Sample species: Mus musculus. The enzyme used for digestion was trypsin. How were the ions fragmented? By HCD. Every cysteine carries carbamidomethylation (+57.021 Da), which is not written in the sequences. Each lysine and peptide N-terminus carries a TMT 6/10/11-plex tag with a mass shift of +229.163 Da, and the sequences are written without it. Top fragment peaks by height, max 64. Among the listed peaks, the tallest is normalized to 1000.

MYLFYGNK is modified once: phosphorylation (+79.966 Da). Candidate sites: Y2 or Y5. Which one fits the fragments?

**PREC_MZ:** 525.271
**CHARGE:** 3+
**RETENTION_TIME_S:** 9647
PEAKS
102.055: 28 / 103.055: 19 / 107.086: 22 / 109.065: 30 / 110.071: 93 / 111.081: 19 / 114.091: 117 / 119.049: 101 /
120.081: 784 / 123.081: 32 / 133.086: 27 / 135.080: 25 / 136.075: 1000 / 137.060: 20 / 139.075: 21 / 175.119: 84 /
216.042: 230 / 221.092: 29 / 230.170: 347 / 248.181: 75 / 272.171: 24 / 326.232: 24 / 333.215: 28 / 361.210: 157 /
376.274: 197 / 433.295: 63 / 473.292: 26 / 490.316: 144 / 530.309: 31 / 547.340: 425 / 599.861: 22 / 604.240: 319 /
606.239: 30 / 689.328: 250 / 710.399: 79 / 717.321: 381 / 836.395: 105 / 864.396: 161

The observation of b2 at 604.240, b3 at 717.321 and b4 at 864.396 is consistent with Y2 and inconsistent with Y5. Site: Y2. Peptide: MY(+79.97)LFYGNK.

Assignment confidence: high, 99%
Matched peaks:
- imm. F, 120.081
- imm. Y, 136.075
- imm. Y(ph), 216.042
- internal YG, 221.092
- intact tag, 230.170
- a1, 333.215
- b1, 361.210
- y1, 376.274
- y2-NH3, 473.292
- y2, 490.316
- y3-NH3, 530.309
- y3, 547.340
- b2, 604.240
- a3, 689.328
- y4, 710.399
- b3, 717.321
- a4, 836.395
- b4, 864.396